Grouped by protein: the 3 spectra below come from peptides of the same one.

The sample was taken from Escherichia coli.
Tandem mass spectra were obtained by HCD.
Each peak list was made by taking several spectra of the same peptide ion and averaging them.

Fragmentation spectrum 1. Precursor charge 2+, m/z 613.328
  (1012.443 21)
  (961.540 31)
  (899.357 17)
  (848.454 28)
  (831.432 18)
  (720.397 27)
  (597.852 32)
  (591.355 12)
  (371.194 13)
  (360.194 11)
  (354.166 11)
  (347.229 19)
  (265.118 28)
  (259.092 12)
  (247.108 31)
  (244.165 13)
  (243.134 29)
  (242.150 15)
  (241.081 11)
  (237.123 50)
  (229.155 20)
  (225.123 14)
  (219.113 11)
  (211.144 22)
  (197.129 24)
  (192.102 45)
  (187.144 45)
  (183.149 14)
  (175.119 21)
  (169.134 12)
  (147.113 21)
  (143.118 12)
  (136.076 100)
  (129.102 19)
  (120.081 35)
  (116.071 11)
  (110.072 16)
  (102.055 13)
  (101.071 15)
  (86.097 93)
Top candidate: YTLQEMLTVK
Probability correct: 99%
Peak identities: y1 147.11; y3 347.23; y5 591.36; y6 720.40; y7 848.45; y8 961.54; b2 265.12; y1-H2O 129.10; y2-NH3 229.16; y7-NH3 831.43; b2-H2O 247.11; b3-H2O 360.19; a2 237.12; internal LQ 242.15; internal LQE 371.19; Imm-L/I 86.10; Imm-Q 101.07; Imm-E 102.06; Imm-Y 136.08

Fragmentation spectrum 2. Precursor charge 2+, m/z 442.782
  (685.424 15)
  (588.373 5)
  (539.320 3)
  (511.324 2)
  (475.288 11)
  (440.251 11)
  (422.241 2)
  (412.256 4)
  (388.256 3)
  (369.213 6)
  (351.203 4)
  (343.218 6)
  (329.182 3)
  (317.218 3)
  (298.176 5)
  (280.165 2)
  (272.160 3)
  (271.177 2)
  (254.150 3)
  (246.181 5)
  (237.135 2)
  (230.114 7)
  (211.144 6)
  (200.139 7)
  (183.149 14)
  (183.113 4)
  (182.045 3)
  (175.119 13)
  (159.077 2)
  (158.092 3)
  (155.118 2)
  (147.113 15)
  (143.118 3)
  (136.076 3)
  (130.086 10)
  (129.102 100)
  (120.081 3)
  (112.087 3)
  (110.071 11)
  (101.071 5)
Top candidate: AKPISAAVK
Probability correct: 99%
Peak identities: y1 147.11; y2 246.18; y3 317.22; y4 388.26; y5 475.29; y6 588.37; y7 685.42; y7(2+) 343.22; b2 200.14; y1-H2O 129.10; y1-NH3 130.09; b2-NH3 183.11; b3-NH3 280.17; internal SAA 230.11; internal ISA-H2O 254.15; internal ISA 272.16; internal PIS 298.18; internal SAAV 329.18; internal PISA 369.21; internal PISAA 440.25; internal PISAAV 539.32

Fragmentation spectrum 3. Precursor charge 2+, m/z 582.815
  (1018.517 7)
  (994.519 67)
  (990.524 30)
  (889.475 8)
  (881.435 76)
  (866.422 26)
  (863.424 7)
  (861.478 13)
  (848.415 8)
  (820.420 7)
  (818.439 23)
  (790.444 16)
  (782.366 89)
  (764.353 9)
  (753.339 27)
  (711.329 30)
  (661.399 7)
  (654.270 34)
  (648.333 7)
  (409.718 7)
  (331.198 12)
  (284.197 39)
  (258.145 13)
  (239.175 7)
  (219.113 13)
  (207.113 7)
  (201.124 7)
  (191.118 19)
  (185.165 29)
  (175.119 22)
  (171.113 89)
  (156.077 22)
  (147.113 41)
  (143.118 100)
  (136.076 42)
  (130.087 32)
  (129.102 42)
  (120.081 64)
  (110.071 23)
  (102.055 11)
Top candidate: AVLVAGGVEAEK and a sodium ion in place of a proton (+21.982 Da), position not fixed by the fragments
Probability correct: 99%
Peak identities: y1 147.11; y7 711.33; y8 782.37; y9 881.44; y10 994.52; b2 171.11; b3 284.20; b9 818.44; b10 889.48; b11 1018.52; y1-H2O 129.10; y1-NH3 130.09; y2-H2O 258.15; y8-H2O 764.35; y9-H2O 863.42; a2 143.12; a9 790.44; a10 861.48; a11 990.52; Imm-E 102.06

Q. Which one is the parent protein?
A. DNA-directed RNA polymerase subunit beta (rpoB, P0A8V2).

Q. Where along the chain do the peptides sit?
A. AKPISAAVK (495-503), AVLVAGGVEAEK (977-988), YTLQEMLTVK (1285-1294).

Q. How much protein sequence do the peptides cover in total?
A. A total of 31 of 1342 residues (2%).